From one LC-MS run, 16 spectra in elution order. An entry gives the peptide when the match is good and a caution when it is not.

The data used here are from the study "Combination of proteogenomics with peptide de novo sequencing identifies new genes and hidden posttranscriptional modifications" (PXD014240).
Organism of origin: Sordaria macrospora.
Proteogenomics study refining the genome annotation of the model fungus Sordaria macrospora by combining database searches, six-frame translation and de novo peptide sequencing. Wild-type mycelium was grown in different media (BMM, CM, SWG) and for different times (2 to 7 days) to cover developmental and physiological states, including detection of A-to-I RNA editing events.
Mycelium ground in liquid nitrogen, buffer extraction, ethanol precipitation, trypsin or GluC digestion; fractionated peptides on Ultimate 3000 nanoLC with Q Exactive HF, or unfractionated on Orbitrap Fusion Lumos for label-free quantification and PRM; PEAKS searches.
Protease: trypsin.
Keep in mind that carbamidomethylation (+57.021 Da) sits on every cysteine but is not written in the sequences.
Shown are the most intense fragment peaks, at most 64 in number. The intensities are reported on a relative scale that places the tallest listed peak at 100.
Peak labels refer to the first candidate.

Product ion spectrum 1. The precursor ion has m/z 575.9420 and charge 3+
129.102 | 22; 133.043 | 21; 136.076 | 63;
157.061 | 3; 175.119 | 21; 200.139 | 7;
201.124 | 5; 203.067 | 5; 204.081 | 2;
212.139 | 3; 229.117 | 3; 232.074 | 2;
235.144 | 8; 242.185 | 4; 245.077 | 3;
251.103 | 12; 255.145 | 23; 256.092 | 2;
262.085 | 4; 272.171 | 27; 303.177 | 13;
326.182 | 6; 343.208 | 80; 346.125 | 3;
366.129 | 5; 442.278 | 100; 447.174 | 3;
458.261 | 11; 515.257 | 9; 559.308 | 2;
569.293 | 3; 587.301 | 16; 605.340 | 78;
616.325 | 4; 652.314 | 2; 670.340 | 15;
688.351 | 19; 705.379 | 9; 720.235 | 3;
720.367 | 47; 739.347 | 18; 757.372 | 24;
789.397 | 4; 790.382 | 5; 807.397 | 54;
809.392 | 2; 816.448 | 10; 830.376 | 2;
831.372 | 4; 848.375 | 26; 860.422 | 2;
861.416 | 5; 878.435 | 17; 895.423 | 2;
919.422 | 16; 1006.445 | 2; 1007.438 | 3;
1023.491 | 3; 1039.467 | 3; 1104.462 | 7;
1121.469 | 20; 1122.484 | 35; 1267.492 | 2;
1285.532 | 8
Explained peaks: none made
First choice: no confident match

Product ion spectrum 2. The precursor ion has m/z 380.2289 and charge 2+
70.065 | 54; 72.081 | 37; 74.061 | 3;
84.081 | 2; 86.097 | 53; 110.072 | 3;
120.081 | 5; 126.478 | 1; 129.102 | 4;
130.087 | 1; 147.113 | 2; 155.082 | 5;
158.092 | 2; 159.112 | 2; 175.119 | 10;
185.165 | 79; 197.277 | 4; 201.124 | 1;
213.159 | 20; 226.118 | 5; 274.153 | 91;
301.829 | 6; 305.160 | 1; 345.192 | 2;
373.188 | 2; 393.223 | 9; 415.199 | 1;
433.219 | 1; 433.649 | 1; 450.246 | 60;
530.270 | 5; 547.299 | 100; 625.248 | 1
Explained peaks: 547.30 -> y5+; 274.15 -> y5++; 185.17 -> a2+; 450.25 -> y4+; 70.07 -> Imm-P; 86.10 -> Imm-L/I; 72.08 -> Imm-V; 213.16 -> b2+; 175.12 -> y1+; 393.22 -> y3+; 226.12 -> PGA internal; 530.27 -> y5-NH3+; 155.08 -> PG internal; 120.08 -> Imm-F; 373.19 -> PGAF internal; 158.09 -> y1-NH3+; 305.16 -> y2-NH3+; 433.22 -> y4-NH3+
First choice: VLPGAFR, probability 80%; or anything else, probability 20%

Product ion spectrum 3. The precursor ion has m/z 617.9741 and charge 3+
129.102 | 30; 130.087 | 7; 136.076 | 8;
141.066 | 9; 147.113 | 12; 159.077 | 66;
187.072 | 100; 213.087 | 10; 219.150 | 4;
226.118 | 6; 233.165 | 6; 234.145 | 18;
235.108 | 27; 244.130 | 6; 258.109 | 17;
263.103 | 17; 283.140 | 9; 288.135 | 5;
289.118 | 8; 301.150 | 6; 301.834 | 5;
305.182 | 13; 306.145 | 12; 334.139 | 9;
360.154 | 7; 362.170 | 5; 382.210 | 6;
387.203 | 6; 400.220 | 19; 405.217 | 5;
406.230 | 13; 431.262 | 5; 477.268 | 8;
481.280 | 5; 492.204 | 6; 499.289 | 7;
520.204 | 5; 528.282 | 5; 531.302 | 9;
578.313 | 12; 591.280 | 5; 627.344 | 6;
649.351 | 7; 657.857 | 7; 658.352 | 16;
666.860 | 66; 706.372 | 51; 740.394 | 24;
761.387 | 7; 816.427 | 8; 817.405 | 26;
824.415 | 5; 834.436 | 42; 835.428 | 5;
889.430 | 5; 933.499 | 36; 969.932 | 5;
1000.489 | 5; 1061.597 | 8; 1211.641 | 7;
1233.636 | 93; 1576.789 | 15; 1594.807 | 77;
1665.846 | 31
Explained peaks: 666.86 -> y11++; 129.10 -> y1-H2O+; 740.39 -> y12++; 658.35 -> y11-NH3++; 1576.79 -> b13+; 147.11 -> y1+; 130.09 -> y1-NH3+; 657.86 -> y11-H2O++; 520.20 -> b4+; 405.22 -> y3-H2O+
First choice: EENFPVRGRLCAFEK, probability 45%; or anything else, probability 55%
Looks chimeric with: NAANFVGDKVQGATATASK (3+), giving 234.15 -> y2+; 305.18 -> y3+; 406.23 -> y4+; 477.27 -> y5+; 578.31 -> y6+; 649.35 -> y7+; 706.37 -> y8+; 834.44 -> y9+; 933.50 -> y10+; 1061.60 -> y11+; 1233.64 -> y13+

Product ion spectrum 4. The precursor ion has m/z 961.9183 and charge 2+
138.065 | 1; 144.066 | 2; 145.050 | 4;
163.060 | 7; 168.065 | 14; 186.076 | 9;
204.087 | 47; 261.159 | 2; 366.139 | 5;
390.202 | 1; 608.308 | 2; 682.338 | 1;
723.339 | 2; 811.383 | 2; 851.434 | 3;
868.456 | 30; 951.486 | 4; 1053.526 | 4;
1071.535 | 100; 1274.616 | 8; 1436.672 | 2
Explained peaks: none made
First choice: unassigned

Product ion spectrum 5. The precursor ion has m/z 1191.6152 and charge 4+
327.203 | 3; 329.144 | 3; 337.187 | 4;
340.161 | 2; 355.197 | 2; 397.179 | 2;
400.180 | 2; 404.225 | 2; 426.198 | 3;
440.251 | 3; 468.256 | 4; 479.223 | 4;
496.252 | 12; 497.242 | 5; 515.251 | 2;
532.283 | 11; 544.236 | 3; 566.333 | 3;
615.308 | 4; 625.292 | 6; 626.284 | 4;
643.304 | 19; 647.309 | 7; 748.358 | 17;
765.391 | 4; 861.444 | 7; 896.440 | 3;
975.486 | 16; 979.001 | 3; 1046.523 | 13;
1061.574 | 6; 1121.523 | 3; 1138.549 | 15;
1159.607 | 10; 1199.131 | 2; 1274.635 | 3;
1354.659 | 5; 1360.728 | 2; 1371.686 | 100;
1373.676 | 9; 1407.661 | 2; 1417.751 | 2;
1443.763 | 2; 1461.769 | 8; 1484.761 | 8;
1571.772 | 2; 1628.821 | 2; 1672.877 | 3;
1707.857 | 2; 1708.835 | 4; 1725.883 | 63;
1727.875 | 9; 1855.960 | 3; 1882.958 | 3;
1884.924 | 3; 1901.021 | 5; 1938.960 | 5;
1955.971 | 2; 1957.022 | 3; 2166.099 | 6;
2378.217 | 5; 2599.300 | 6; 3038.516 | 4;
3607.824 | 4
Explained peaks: none made
First choice: unassigned

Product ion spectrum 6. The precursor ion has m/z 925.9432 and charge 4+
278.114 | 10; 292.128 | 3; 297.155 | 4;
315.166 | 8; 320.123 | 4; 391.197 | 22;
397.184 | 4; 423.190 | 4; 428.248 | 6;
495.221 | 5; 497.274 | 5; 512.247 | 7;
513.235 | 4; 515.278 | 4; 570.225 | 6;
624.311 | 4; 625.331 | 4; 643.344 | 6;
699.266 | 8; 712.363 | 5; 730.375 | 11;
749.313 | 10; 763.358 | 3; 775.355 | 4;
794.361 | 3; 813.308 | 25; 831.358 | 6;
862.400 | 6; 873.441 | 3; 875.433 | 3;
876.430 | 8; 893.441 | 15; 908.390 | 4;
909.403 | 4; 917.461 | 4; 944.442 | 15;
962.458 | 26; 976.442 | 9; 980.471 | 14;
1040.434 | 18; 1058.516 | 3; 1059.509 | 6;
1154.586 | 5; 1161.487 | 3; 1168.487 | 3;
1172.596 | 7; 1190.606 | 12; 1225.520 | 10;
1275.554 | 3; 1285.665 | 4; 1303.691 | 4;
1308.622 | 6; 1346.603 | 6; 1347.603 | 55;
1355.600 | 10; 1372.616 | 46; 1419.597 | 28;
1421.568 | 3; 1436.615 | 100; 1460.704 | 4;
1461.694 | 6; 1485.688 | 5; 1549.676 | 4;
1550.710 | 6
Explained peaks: none made
First choice: not identified

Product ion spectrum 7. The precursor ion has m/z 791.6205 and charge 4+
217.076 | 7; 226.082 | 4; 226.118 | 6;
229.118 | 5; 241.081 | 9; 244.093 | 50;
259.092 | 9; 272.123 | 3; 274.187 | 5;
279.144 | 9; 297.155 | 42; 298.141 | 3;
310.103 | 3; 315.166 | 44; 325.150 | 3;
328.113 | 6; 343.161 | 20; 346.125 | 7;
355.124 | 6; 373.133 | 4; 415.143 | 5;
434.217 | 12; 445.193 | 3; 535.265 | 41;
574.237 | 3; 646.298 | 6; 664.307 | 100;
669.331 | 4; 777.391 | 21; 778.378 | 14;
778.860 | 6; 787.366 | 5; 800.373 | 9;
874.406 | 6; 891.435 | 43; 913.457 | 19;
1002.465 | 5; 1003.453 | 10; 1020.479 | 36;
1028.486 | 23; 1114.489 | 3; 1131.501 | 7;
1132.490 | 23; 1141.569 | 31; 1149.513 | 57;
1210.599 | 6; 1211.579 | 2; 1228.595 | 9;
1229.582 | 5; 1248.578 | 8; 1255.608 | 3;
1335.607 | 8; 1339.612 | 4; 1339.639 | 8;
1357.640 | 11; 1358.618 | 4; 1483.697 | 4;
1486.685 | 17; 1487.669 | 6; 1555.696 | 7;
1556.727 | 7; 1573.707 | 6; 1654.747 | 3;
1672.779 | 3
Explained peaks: none made
First choice: none found

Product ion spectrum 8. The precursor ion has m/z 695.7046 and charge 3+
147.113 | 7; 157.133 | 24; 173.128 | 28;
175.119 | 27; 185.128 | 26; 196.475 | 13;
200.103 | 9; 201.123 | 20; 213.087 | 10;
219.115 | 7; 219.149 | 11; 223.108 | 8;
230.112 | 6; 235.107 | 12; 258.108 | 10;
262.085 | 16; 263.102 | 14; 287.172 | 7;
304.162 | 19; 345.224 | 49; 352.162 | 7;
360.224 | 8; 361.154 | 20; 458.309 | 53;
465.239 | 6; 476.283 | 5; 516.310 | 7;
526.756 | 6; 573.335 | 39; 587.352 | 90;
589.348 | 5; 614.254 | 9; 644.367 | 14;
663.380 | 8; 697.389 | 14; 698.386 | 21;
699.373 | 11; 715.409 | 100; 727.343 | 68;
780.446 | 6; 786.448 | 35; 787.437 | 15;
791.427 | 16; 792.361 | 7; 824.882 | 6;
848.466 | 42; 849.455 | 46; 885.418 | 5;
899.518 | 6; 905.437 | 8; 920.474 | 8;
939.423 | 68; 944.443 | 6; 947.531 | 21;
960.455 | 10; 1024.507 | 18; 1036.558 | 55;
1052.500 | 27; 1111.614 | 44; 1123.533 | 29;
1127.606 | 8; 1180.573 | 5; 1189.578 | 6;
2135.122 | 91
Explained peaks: none made
First choice: not identified

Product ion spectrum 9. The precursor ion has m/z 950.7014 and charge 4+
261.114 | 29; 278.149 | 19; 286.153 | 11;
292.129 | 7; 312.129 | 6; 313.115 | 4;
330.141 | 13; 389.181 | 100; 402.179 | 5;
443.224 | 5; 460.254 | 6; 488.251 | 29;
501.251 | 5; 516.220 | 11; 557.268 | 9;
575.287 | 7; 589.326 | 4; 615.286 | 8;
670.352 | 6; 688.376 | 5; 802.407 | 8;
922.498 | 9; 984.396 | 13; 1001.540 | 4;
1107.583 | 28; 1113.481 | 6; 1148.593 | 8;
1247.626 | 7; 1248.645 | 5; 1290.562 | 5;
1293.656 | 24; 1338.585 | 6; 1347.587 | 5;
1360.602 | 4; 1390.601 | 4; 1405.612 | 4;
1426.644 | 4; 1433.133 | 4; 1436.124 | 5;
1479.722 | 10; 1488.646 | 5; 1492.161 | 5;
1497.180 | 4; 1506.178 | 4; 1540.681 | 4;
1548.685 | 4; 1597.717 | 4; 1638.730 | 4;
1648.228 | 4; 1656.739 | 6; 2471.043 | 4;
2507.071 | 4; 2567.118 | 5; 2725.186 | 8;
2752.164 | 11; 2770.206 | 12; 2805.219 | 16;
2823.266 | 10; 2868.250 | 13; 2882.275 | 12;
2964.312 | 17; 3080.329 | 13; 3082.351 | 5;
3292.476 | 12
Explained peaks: none made
First choice: unidentified

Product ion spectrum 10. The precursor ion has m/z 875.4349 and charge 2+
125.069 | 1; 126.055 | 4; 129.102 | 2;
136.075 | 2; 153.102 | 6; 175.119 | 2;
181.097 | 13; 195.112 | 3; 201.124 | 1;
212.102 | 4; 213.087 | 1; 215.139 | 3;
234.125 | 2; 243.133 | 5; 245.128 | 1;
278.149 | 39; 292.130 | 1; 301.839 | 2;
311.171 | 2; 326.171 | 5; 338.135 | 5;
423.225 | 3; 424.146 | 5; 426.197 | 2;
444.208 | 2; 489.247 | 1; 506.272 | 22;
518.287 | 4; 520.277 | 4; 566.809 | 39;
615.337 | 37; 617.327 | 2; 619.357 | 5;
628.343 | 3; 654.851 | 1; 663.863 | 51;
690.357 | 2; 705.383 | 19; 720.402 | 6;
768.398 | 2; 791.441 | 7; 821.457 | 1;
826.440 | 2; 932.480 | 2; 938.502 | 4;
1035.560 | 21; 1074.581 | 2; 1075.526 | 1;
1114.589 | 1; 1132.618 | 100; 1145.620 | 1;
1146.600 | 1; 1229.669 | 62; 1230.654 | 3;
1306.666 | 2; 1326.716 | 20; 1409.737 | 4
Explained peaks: none made
First choice: unassigned

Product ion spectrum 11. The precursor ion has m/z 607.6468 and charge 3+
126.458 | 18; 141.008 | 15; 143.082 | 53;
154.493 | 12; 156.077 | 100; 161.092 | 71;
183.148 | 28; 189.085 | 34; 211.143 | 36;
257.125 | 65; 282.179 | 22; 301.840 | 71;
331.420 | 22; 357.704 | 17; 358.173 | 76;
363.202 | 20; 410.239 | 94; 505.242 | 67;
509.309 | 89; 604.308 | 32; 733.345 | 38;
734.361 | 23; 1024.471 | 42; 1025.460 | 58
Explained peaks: none made
First choice: no confident match

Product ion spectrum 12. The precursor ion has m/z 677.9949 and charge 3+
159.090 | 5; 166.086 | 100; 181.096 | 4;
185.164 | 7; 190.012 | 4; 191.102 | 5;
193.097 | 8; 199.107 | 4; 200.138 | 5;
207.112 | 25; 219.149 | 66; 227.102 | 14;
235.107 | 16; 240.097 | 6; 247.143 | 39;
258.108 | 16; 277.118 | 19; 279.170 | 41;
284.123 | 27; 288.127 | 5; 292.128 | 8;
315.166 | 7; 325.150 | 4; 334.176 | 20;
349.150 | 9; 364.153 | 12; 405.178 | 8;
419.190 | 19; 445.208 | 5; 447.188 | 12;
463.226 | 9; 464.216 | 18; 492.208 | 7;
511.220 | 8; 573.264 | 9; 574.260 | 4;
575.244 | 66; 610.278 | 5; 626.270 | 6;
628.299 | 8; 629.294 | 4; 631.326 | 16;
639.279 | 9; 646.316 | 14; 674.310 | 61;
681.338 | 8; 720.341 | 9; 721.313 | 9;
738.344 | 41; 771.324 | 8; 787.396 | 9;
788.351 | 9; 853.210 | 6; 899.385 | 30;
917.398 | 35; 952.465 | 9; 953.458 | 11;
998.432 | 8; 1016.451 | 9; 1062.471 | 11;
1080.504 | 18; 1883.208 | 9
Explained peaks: none made
First choice: unassigned

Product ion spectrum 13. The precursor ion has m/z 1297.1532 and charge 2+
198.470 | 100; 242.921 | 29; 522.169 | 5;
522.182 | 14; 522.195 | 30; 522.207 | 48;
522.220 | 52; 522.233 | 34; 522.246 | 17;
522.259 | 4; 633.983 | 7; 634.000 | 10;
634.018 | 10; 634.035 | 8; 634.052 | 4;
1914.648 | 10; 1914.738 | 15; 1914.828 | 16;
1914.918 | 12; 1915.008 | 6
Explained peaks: none made
First choice: no reliable match

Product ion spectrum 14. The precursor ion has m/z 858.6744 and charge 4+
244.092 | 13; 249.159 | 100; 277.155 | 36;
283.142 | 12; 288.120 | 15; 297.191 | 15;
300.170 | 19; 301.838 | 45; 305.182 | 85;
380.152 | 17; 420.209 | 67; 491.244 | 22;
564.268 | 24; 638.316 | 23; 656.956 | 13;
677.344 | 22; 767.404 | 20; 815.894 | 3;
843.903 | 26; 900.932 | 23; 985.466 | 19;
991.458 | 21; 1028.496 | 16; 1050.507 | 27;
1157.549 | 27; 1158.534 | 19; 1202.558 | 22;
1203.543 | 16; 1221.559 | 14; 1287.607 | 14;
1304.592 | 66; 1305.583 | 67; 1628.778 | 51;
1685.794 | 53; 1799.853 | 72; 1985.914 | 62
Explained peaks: none made
First choice: no peptide assigned

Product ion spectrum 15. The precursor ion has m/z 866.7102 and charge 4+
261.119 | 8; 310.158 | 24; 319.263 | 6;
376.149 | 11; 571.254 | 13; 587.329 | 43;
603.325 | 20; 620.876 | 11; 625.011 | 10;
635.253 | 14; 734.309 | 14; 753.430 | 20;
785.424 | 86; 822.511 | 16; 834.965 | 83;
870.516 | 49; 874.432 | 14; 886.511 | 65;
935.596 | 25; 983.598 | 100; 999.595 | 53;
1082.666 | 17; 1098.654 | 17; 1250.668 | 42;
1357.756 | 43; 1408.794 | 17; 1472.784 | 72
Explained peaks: none made
First choice: no peptide assigned

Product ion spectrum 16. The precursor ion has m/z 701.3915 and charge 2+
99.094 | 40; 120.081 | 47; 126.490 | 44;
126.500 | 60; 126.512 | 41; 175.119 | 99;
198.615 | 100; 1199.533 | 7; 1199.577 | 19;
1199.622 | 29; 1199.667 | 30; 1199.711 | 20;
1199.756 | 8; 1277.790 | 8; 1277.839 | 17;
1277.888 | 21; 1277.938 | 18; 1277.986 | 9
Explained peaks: none made
First choice: unassigned